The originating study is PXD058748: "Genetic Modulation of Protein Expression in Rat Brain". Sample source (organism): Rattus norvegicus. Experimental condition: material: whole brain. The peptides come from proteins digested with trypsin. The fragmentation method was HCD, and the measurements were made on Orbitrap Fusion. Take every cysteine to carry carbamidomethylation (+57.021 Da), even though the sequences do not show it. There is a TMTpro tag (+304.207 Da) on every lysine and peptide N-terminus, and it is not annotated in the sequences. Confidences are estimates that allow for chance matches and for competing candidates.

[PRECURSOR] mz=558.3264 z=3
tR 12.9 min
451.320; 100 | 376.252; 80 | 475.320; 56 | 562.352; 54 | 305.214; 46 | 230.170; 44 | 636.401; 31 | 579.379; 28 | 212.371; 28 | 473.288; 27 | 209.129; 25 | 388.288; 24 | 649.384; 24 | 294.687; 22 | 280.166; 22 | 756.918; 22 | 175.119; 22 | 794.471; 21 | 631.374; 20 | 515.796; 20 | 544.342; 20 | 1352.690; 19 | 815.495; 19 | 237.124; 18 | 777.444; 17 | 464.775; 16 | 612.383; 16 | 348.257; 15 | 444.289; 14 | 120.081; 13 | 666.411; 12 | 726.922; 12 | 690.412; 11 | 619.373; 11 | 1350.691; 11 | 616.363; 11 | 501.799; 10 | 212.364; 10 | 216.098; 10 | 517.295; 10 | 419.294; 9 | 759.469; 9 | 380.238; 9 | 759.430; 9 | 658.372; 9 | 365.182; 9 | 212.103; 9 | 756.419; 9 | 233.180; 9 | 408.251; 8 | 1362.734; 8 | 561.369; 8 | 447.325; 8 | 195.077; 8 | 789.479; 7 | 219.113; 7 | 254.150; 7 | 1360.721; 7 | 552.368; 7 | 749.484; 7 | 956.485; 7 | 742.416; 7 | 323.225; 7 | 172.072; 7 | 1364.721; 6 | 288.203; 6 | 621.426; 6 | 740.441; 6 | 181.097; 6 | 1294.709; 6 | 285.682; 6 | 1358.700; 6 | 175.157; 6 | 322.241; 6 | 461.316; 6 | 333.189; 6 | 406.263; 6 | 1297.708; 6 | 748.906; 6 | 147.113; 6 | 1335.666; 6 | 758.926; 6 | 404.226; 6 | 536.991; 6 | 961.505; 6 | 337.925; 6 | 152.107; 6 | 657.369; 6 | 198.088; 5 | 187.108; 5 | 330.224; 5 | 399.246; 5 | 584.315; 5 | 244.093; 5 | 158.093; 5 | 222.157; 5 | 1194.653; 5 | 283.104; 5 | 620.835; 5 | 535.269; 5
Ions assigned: 451.32 = y1 +K, 579.38 = y2 +Q, 636.40 = y3 +G, 749.48 = y4 +I, 1297.71 = y9, 376.25 = b1 +A, 475.32 = b2 +V, 562.35 = b3 +S, 649.38 = b4 +S, 777.44 = b5 +Q, 561.37 = y2-H2O, 619.37 = y3-NH3, 544.34 = b3-H2O, 631.37 = b4-H2O, 759.43 = b5-H2O, 348.26 = a1, 447.33 = a2, 536.99 = p-CH4SO³⁺, 305.21 = intact tag
Best candidate: AVSSQM(ox)IGQK
P(correct): 99%
Runners-up: nothing close
PTMs: oxidation on M6; Formula: C59[13C]14H127N15[15N]4O22S; Precursor error: +5.9 ppm; Bond coverage: 9 of 9; Neutral mass: 1671.957 Da; Order not fixed by the main ion series: none